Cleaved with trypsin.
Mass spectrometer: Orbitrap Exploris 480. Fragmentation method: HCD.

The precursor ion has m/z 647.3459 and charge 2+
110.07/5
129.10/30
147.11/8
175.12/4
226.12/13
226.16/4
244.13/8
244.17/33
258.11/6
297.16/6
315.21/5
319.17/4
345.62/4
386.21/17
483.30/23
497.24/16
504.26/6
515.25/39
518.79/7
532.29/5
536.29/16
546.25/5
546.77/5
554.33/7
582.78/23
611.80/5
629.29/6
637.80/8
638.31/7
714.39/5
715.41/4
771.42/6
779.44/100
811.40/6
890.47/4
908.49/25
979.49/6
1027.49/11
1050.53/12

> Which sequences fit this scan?
AADKEPQAPAAPK
P(correct): 0.99

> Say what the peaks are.
129.10 y1-H2O, 147.11 y1, 226.12 PQ internal, 226.16 y2-H2O, 244.17 y2, 258.11 b3, 297.16 PQA internal, 315.21 y3, 386.21 b4, 483.30 y5, 497.24 b5-H2O, 515.25 b5, 518.79 y10(2+), 536.29 PQAPAA internal, 554.33 y6, 779.44 y8, 811.40 b8, 908.49 y9, 979.49 b10, 1050.53 b11

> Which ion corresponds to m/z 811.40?
m/z 811.40 represents b8, namely the first 8 residues (AADKEPQA), charge 1+.

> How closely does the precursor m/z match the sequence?
m/z calculated: 647.3435. Resulting error: +3.7 ppm.

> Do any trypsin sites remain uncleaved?
The chain stayed uncut after K4, which makes 1.